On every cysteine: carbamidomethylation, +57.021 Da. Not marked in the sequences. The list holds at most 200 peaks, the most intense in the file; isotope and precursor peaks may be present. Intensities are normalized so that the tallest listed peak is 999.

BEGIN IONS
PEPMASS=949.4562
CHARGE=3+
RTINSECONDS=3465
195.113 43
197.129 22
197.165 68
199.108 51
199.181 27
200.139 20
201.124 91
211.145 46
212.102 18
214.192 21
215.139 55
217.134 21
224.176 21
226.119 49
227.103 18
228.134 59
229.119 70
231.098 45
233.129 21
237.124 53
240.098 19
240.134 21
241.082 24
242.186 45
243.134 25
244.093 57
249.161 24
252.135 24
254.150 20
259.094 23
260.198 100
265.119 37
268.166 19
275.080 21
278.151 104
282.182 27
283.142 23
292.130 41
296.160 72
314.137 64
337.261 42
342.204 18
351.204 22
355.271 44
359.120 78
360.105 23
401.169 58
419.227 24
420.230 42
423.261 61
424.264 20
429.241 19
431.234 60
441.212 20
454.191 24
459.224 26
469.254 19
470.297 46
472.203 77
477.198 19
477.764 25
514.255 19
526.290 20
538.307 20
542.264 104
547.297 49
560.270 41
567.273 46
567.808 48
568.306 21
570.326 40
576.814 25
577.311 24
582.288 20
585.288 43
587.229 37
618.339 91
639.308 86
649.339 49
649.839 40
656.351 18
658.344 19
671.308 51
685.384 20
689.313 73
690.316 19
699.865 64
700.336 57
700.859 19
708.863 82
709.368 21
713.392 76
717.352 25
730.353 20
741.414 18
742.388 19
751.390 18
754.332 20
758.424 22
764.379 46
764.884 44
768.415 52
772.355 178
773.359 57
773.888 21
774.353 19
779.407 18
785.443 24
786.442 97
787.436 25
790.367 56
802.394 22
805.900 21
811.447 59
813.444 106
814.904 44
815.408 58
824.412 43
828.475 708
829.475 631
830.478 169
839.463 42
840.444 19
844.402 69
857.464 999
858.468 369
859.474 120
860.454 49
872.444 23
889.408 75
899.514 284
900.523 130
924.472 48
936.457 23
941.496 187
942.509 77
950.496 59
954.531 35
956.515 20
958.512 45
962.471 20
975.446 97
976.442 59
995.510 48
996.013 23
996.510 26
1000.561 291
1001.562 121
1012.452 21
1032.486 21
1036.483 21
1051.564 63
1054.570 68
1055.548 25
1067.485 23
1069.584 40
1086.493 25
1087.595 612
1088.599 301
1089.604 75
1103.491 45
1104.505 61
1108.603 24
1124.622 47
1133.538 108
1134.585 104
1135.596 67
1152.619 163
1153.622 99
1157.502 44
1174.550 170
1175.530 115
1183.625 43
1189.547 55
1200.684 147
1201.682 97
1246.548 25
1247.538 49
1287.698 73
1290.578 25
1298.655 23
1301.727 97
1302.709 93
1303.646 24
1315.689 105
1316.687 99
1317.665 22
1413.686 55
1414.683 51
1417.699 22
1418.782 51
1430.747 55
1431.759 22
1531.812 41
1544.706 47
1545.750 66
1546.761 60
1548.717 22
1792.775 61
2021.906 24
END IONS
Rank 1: KLLDAGDLDIEDDMKAQMNCFYLK
Match confidence: near certain
Modified residues: only the fixed ones; Molecular formula: C123H196N30O41S3; Precursor mass error: +4.6 ppm; Matched intensity: 13%; Bonds covered: 18 of 23; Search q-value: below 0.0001; Precursor neutral mass: 2845.347 Da; Residues whose order the peaks leave open: K1-L2, A5-D7, L8-D9, L23-K24
Peak labels: 941.50 is b9, 1174.55 is y9, 260.20 is y2, 975.45 is y7, 713.39 is b7, 844.40 is y6, 1054.57 is b10, 1104.51 is y8+i, 423.26 is y3, 1792.78 is y14, 976.44 is y7+i, 1413.69 is b13, 1414.68 is b13+i, 924.47 is b9-NH3, 1544.71 is b14, 470.30 is b4, 1103.49 is y8, 242.19 is b2, 1157.50 is y9-NH3, 355.27 is b3, 1183.63 is b11, 337.26 is b3-H2O, 570.33 is y4, 1246.55 is y21(2+), 1298.66 is b12, 1067.49 is y17(2+), 936.46 is b17(2+), 1548.72 is y12, 214.19 is a2, 224.18 is b2-H2O, 424.26 is y3+i, 730.35 is y5

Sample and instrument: The sample was taken from Homo sapiens. Experimental condition: material: in vitro kinase reaction (recombinant GST-HIF1a); treatment: kinase: PLK1 T210D (active). Digestion was done with trypsin. Run on Q Exactive, fragmented with HCD.